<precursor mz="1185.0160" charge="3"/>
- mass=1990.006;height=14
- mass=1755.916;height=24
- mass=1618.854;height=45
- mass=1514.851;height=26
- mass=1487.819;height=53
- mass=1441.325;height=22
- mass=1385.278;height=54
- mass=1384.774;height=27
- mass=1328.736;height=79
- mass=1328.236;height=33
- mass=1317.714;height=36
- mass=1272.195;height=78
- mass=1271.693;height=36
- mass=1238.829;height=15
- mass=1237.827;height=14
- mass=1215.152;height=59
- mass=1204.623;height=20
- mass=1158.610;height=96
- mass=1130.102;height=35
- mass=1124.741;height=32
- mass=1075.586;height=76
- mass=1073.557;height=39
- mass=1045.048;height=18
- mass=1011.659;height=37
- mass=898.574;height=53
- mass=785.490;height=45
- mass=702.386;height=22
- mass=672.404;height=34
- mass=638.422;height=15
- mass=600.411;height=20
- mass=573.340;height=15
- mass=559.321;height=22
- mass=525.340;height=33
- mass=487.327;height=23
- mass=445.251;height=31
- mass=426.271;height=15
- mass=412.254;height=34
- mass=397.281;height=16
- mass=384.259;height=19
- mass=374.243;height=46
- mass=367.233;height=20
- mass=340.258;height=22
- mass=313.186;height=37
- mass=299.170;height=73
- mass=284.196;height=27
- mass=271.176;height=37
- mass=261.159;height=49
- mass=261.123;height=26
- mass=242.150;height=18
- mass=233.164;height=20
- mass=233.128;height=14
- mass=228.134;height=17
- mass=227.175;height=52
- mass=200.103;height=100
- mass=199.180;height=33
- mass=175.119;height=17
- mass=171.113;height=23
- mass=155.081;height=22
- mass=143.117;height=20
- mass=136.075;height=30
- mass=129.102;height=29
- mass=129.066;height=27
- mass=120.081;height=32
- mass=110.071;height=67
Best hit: GAAVILFLLILIGLGVAYHMGILEPYIKEAQAR (99%)
PTMs: none; Molecular formula: C169H274N40O41S; Precursor mass error: -1.2 ppm; Cleavages seen: 24 of 32; Measured neutral mass: 3552.026 Da; Stretches of unproven order: G1-A2, A17-Y18, G21-I22, P25-I27, K28-E29, A30-A32
Annotation: 175.119 -> y1; 445.251 -> y4; 702.386 -> y6; 1075.586 -> y9; 1204.623 -> y10; 1317.714 -> y11; 1487.819 -> y13; 1618.854 -> y14; 1755.916 -> y15; 1990.006 -> y17; 1045.048 -> y18++; 1073.557 -> y19++; 1130.102 -> y20++; 1158.610 -> y21++; 1215.152 -> y22++; 1271.693 -> y23++; 1328.236 -> y24++; 1384.774 -> y25++; 1441.325 -> y26++; 1514.851 -> y27++; 129.066 -> b2; 200.103 -> b3; 299.170 -> b4; 412.254 -> b5; 525.340 -> b6; 672.404 -> b7; 785.490 -> b8; 898.574 -> b9; 1011.659 -> b10; 1124.741 -> b11; 1237.827 -> b12; 271.176 -> a4; 384.259 -> a5; 143.117 -> int(AV-CO); 171.113 -> int(AV); 199.180 -> int(IL-CO); 227.175 -> int(IL); 228.134 -> int(GLG); 233.128 -> int(PY-CO); 233.164 -> int(LF-CO); 242.150 -> int(AAV); 261.123 -> int(PY); 261.159 -> int(LF); 284.196 -> int(AVI); 340.258 -> int(LLI); 374.243 -> int(ILF); 397.281 -> int(AVIL); 487.327 -> int(ILFL); 110.071 -> imm. H; 120.081 -> imm. F; 136.075 -> imm. Y; 1238.829 -> b12 iso1; 1272.195 -> y23++ iso1; 1328.736 -> y24++ iso1; 1385.278 -> y25++ iso1

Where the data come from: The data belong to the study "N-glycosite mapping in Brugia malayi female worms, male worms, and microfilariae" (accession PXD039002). Origin (species): Brugia malayi. The sample was digested using trypsin. Instrument of acquisition: Q Exactive.